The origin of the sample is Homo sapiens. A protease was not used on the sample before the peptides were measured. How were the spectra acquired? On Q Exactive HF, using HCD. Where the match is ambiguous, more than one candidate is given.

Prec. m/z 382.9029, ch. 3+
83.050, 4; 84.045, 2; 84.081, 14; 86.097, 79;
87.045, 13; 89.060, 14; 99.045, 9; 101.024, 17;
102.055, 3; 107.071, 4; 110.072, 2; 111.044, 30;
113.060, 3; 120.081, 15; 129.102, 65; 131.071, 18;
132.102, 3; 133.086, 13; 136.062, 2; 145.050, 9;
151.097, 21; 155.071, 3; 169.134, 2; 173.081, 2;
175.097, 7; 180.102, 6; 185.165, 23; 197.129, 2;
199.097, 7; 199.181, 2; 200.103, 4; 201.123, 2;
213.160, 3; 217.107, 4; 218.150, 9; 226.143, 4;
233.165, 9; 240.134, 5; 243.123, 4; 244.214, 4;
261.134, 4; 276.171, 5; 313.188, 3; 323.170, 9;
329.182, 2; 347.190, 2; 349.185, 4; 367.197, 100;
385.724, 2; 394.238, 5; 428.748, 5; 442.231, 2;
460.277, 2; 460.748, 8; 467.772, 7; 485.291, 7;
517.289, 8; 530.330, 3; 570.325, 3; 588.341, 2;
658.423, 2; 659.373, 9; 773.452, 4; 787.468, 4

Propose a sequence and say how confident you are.
1. VLFKAQLEKA: near certain

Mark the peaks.
immonium E-H2O 84.045, immonium K-NH3 84.081, immonium L/I 86.097, immonium E 102.055, immonium F 120.081, a_2 185.165, y_2-NH3 201.123, b_2 213.160, y_2 218.150, internal AQL 313.188, y_3-H2O 329.182, y_3 347.190, y_7-NH3^2 385.724, y_7^2 394.238, internal AQLE 442.231, y_4 460.277, y_8^2 467.772, y_5-H2O 570.325, y_5 588.341, y_6 659.373, y_7 787.468

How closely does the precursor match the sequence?
The calculated m/z is 382.9009, so the error is +5.2 ppm.

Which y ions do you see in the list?
y2, y3, y4, y5, y6, y7 and y8.

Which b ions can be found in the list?
b2.

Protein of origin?
Aurora kinase A (AURKA, O14965), residues 163 to 172.